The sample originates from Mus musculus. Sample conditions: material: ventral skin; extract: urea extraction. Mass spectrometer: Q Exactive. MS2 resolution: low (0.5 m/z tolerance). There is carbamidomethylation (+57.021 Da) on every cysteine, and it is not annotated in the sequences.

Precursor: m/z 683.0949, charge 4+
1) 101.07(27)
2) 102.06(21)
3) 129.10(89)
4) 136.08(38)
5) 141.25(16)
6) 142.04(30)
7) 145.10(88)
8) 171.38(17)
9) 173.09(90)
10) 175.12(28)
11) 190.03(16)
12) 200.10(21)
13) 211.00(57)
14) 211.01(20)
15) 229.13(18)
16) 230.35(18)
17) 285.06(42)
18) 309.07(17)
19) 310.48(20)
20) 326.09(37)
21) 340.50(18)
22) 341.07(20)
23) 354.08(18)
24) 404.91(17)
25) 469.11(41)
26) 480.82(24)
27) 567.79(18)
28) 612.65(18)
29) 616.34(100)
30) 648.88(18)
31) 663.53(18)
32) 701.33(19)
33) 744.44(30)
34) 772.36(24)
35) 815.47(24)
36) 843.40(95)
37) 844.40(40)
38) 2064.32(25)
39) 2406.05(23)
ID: none found
Measured neutral mass: 2728.350 Da